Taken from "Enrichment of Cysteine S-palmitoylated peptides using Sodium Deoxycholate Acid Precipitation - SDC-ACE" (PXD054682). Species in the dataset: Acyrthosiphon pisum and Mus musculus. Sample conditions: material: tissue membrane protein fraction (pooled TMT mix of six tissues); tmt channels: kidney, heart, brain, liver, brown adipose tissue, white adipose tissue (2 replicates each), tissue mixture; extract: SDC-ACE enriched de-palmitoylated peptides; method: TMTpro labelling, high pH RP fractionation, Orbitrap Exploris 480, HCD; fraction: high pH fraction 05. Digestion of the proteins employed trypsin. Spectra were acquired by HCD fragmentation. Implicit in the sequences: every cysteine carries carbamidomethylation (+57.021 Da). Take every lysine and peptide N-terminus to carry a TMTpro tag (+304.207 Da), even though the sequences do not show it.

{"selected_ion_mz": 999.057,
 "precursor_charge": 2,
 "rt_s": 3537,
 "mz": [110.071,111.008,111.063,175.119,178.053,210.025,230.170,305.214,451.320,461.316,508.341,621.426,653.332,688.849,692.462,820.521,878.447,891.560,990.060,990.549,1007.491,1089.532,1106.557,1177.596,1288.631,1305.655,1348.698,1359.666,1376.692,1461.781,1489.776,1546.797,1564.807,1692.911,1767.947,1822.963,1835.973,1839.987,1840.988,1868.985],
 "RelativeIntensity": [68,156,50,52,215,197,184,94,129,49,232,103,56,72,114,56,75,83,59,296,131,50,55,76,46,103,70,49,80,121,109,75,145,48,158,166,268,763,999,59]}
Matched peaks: 451.320 [y1]; 508.341 [y2]; 621.426 [y3]; 692.462 [y4]; 820.521 [y5]; 891.560 [y6]; 461.316 [b1]; 878.447 [b4]; 1007.491 [b5]; 1106.557 [b6]; 1177.596 [b7]; 1305.655 [b8]; 653.332 [b8(2+)]; 1376.692 [b9]; 688.849 [b9(2+)]; 1489.776 [b10]; 1546.797 [b11]; 1089.532 [b6-NH3]; 1288.631 [b8-NH3]; 1359.666 [b9-NH3]; 1348.698 [a9]; 1461.781 [a10]; 990.060 [prec-H2O(2+)]; 990.549 [prec-NH3(2+)]; 305.214 [whole tag]
Putative peptide: RQCEEVAQALGK
Confidence: 0.99
Modified residues: only the fixed ones; Formula: C72[13C]14H147N21[15N]4O26S; Theoretical neutral mass: 1996.1021 Da; Protein's organism: Mus musculus; Neutral mass: 1996.099 Da; Order not shown by the fragments: Q2-E4